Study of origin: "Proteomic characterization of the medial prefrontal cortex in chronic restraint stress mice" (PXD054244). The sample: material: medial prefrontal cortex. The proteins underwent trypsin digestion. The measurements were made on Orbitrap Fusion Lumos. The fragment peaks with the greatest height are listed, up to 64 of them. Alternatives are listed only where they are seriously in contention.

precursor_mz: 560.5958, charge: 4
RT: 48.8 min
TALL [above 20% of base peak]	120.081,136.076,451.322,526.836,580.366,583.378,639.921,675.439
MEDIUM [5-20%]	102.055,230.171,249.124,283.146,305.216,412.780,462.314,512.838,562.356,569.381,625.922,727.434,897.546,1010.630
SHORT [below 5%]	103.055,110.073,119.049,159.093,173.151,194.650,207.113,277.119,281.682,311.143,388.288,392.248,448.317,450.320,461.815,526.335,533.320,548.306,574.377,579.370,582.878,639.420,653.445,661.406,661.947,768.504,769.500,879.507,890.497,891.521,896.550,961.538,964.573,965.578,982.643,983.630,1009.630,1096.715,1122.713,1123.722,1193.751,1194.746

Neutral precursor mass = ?
Evaluating 4 × (m/z − 1.00728) gives 2238.354 Da.

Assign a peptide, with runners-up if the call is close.
[TMTpro]-SK[TMTpro]VELIAYFEK[TMTpro] (prob. 0.99)

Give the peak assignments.
102.06 [imm E] | 120.08 [imm F] | 136.08 [imm Y] | 249.12 [internal FE-CO] | 277.12 [internal FE] | 281.68 [y2-H2O++] | 283.15 [internal YF-CO] | 305.22 [cleaved tag] | 311.14 [internal YF] | 392.25 [b1] | 412.78 [b2++] | 451.32 [y1] | 462.31 [b3++] | 526.84 [b4++] | 562.36 [y2-H2O] | 574.38 [b5-H2O++] | 580.37 [y2] | 583.38 [b5++] | 639.92 [b6++] | 675.44 [b7++] | 727.43 [y3] | 890.50 [y4] | 961.54 [y5]

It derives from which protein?
Methyl-CpG-binding protein 2 (Mecp2, Q9Z2D6), residues 134 to 144.